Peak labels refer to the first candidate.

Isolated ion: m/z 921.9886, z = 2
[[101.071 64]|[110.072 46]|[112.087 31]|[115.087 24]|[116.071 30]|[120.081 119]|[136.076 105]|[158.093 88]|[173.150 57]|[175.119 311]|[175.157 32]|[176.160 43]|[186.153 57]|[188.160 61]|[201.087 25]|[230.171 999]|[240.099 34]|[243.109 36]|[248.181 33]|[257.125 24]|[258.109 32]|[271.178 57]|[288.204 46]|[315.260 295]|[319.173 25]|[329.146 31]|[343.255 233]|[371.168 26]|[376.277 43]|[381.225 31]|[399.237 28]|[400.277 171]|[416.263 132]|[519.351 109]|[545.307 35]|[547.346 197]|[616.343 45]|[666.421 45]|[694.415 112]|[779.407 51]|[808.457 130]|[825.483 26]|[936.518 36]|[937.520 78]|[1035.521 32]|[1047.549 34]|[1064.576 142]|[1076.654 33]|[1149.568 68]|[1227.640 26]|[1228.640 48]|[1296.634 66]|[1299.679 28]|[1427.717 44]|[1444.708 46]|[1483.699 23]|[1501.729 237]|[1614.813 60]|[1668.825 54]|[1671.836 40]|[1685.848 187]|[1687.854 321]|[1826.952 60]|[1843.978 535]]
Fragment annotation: [(175.119, "y1"), (288.204, "y2"), (416.263, "y3"), (545.307, "y4"), (616.343, "y5"), (779.407, "y6"), (1035.521, "y8"), (1149.568, "y9"), (1296.634, "y10"), (343.255, "b1"), (400.277, "b2"), (547.346, "b3"), (694.415, "b4"), (808.457, "b5"), (936.518, "b6"), (1064.576, "b7"), (1227.640, "b8"), (1427.717, "b10"), (158.093, "y1-NH3"), (271.178, "y2-NH3"), (399.237, "y3-NH3"), (1483.699, "y12-NH3"), (1047.549, "b7-NH3"), (315.260, "a1"), (519.351, "a3"), (666.421, "a4"), (201.087, "int. AE"), (240.099, "int. EQ-H2O"), (243.109, "int. NQ"), (257.125, "int. QQ"), (258.109, "int. EQ"), (329.146, "int. AEQ"), (371.168, "int. NQQ"), (101.071, "Q immonium"), (112.087, "R-NH3 immonium"), (120.081, "F immonium"), (136.076, "Y immonium"), (230.171, "intact tag")]
Candidate peptides:
1. (tmt)-IGFFNQQYAEQLR (confidence 99%)
Monoisotopic mass: 1841.9627 Da
Mass error: -0.0 ppm
Matched intensity: 65%
Protein match: ATP-binding cassette sub-family F member 1 (ABCF1, Q8NE71)
Position in protein: 690-702
Protein's organism: Homo sapiens
Precursor neutral mass: 1841.963 Da
Stretches of unproven order: none

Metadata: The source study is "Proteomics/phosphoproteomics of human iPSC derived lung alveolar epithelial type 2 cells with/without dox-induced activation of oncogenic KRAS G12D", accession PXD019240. The sample was sourced from Homo sapiens. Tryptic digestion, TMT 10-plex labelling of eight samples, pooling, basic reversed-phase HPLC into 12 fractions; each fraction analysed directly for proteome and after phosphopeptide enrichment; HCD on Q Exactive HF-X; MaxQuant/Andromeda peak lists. Recorded for this sample: strain: iPSC line with NKX2-1 GFP and SFTPC tdTomato reporters; material: iPSC-derived alveolar epithelial type 2 cells; genotype: doxycycline-inducible KRAS G12D in AAVS1; extract: whole proteome; tmt mix: doxycycline vs vehicle. Proteolysis: trypsin. These spectra were measured on Q Exactive HF-X. Multiply charged fragments may be listed at their singly charged m/z, since the data were charge-deconvoluted.